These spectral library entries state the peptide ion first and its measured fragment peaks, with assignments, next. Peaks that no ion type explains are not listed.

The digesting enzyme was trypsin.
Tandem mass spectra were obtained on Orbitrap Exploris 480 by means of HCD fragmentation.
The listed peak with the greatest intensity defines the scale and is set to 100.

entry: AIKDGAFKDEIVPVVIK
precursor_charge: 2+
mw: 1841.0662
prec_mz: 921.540
mass_to_charge: [120.080, 129.101, 130.085, 147.112, 157.132, 185.127, 242.185, 244.091, 260.195, 296.195, 359.262, 372.184, 428.251, 555.381, 556.297, 644.349, 692.877, 703.372, 742.403, 791.940, 829.474, 831.455, 1011.612, 1075.535, 1139.695, 1188.613, 1270.662, 1286.774, 1287.687, 1414.840, 1483.796, 1529.827, 1582.864]
height: [11, 100, 18, 56, 21, 10, 8, 16, 37, 30, 19, 7, 13, 49, 7, 10, 11, 7, 17, 7, 20, 7, 11, 9, 8, 15, 8, 10, 59, 9, 11, 11, 14]
ann: ["Imm-F", "y1-H2O", "y1-NH3", "y1", "a2", "b2", "y2-H2O", "internal-DGA", "y2", "b3-NH3", "y3", "internal-KDGA", "b4", "y5", "b6", "b12²⁺", "b13²⁺", "b7", "b14²⁺", "b15²⁺", "y15²⁺", "b8", "y9", "b10", "y10", "b11", "b12-NH3", "y11", "b12", "y13", "b14", "y14", "b15"]
Confidence: 0.99

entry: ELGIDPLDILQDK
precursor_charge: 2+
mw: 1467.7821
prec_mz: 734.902
mass_to_charge: [129.101, 130.085, 147.111, 215.137, 225.122, 243.132, 244.128, 262.137, 282.142, 286.137, 300.152, 326.169, 372.183, 373.172, 390.195, 439.249, 441.191, 471.271, 503.279, 510.252, 616.365, 731.394, 844.465, 941.521, 1056.545, 1169.623, 1226.652]
height: [39, 7, 16, 96, 42, 36, 8, 11, 12, 24, 39, 25, 10, 11, 16, 12, 11, 17, 32, 7, 20, 22, 12, 100, 57, 7, 29]
ann: ["y1-H2O", "y1-NH3", "y1", "a2", "b2-H2O", "b2", "y2-H2O", "y2", "b3-H2O", "internal-GID", "b3", "internal-IDP", "y3-H2O", "y3-NH3", "y3", "internal-IDPL", "internal-DPLD", "y8²⁺", "y4", "b5-H2O", "y5", "y6", "y7", "y8", "y9", "y10", "y11"]
Confidence: 0.99

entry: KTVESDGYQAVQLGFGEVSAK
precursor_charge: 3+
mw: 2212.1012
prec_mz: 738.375
mass_to_charge: [120.080, 129.101, 130.085, 136.075, 147.112, 200.139, 201.122, 218.148, 305.179, 540.244, 590.309, 717.332, 730.355, 794.395, 869.409, 880.395, 907.475, 1008.455, 1017.526, 1018.512, 1035.537, 1079.491, 1178.567]
height: [100, 43, 8, 36, 22, 5, 10, 9, 5, 4, 6, 7, 5, 18, 9, 9, 11, 7, 6, 8, 9, 14, 7]
ann: ["Imm-F", "y1-H2O", "y1-NH3", "Imm-Y", "y1", "y2-H2O", "y2-NH3", "y2", "y3", "b10²⁺", "y6", "b7", "b14-NH3²⁺", "y8", "y17-H2O²⁺", "b8", "y9", "b9", "y10-H2O", "y10-NH3", "y10", "b10", "b11"]
Confidence: 0.99

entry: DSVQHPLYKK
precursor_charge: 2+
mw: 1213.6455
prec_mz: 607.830
mass_to_charge: [110.071, 129.102, 130.086, 136.075, 147.113, 175.072, 203.066, 275.208, 284.123, 302.133, 438.269, 539.253, 567.250, 648.406, 777.391, 785.461, 896.497, 940.451]
height: [42, 100, 23, 9, 45, 6, 7, 21, 15, 6, 10, 11, 15, 31, 7, 14, 10, 9]
ann: ["Imm-H", "y1-H2O", "y1-NH3", "Imm-Y", "y1", "a2", "b2", "y2", "b3-H2O", "b3", "y3", "a5", "b5", "y5", "b7", "y6", "y7-NH3", "b8"]
Confidence: 0.99

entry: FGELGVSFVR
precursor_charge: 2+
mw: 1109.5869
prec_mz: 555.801
mass_to_charge: [112.086, 120.080, 129.101, 143.117, 157.096, 158.092, 159.075, 171.113, 175.118, 177.101, 187.070, 205.096, 207.112, 215.138, 225.122, 226.118, 235.105, 243.133, 244.130, 257.159, 270.180, 300.155, 306.143, 334.137, 421.253, 508.285, 607.358, 647.348, 664.374, 777.458, 906.499, 963.518]
height: [3, 100, 25, 5, 3, 3, 3, 5, 20, 12, 7, 38, 3, 11, 2, 3, 6, 4, 3, 4, 2, 4, 4, 25, 4, 19, 9, 2, 61, 25, 10, 20]
ann: ["Imm-R-NH3", "Imm-F", "internal-GV-CO", "internal-LG-CO", "internal-GV", "y1-NH3", "internal-GE-CO", "internal-LG", "y1", "a2", "internal-GE", "b2", "internal-SF-CO", "internal-EL-CO", "internal-EL-H2O", "internal-GVS-H2O", "internal-SF", "internal-EL", "internal-GVS", "y2-NH3", "internal-LGV", "internal-GEL", "a3", "b3", "y3", "y4", "y5", "y6-NH3", "y6", "y7", "y8", "y9"]
Confidence: 0.99